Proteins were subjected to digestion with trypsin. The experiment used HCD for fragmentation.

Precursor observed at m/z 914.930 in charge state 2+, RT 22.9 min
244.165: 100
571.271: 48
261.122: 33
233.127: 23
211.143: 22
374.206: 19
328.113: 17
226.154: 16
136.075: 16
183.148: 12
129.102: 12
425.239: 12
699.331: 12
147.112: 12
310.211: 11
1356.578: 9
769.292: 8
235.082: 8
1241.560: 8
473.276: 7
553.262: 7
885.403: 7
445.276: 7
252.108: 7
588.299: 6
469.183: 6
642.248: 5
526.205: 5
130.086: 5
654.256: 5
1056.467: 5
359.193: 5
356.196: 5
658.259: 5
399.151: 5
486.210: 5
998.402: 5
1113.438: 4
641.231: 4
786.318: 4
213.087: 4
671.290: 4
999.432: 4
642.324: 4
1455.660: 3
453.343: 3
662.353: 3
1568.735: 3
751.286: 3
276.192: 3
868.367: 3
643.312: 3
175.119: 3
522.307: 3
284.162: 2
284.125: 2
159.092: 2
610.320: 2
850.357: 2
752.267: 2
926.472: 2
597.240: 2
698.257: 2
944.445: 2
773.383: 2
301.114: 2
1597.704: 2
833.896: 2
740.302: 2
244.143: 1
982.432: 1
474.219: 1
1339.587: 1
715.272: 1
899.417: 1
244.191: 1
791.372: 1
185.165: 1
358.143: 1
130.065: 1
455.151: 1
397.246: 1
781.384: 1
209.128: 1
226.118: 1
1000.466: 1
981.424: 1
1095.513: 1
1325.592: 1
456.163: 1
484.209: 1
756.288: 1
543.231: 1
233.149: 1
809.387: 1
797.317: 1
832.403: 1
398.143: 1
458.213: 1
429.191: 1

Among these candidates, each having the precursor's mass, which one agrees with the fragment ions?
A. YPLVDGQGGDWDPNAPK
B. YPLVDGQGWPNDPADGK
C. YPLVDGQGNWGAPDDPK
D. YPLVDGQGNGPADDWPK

Candidate C.

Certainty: almost certain
Labelled peaks: y(1)-H2O = 129.102, y(1)-NH3 = 130.086, Y immonium = 136.075, y(1) = 147.112, W immonium = 159.092, internal-PL-CO = 183.148, internal-PL = 211.143, internal-PD = 213.087, internal-GAP = 226.118, y(2)-H2O = 226.154, a(2) = 233.127, y(2) = 244.165, b(2) = 261.122, internal-APD = 284.125, internal-DGQ = 301.114, internal-PLV = 310.211, internal-PDD = 328.113, b(3)-H2O = 356.196, y(3) = 359.193, b(3) = 374.206, internal-APDD = 399.151, internal-PLVD = 425.239, a(4) = 445.276, b(4) = 473.276, y(4) = 474.219, internal-QGNW = 486.210, y(5)-H2O = 553.262, y(5) = 571.271, b(5) = 588.299, internal-PLVDGQ = 610.320, y(7) = 699.331, b(7) = 773.383, y(8) = 885.403, b(9) = 944.445, y(9)-NH3 = 982.432, y(10) = 1056.467, y(12) = 1241.560, y(13) = 1356.578, y(14) = 1455.660, y(15) = 1568.735